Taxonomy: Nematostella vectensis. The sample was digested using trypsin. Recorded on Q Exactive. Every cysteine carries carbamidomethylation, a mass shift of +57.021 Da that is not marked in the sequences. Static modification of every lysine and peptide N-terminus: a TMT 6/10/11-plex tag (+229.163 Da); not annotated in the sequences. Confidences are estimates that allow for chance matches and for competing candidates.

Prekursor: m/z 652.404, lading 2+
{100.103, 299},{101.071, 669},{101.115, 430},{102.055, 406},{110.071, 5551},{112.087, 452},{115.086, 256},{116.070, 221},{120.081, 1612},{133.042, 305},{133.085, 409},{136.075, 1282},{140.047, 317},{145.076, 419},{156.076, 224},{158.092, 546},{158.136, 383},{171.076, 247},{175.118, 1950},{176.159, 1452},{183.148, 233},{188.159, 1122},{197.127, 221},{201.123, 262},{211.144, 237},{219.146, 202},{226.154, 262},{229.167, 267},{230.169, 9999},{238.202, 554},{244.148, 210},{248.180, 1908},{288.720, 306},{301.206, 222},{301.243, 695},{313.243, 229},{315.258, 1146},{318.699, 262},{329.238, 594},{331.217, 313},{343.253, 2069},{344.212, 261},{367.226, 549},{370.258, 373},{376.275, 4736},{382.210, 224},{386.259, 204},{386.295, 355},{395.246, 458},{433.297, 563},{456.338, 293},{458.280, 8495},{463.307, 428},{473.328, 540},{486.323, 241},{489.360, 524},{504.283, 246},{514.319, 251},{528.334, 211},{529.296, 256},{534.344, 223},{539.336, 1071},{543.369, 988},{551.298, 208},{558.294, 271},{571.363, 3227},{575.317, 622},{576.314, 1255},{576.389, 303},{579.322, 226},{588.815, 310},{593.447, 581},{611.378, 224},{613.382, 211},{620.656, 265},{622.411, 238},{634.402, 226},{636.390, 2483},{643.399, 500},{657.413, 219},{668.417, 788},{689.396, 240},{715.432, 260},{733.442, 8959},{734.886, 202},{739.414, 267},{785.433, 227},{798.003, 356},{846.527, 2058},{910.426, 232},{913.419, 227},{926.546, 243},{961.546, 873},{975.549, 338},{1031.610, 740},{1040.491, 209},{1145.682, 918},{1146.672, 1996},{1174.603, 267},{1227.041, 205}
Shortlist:
  LDLPPYK (prob. 0.98)
Elemental formula: C57[13C]8H104N10[15N]2O15 | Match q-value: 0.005 | Protein match: HECT-type E3 ubiquitin transferase (NEMVEDRAFT_v1g81671, A7RHD5)
Fragment matches:
| m/z | ion |
|---|---|
| 376.28 | y1+ |
| 539.34 | y2+ |
| 636.39 | y3+ |
| 733.44 | y4+ |
| 367.23 | y4++ |
| 846.53 | y5+ |
| 961.55 | y6+ |
| 343.25 | b1+ |
| 458.28 | b2+ |
| 571.36 | b3+ |
| 668.42 | b4+ |
| 715.43 | y4-H2O+ |
| 315.26 | a1+ |
| 543.37 | a3+ |
| 643.40 | p-H2O++ |
| 183.15 | internal LP-CO |
| 211.14 | internal LP |
| 136.08 | imm(Y) |
| 230.17 | intact tag |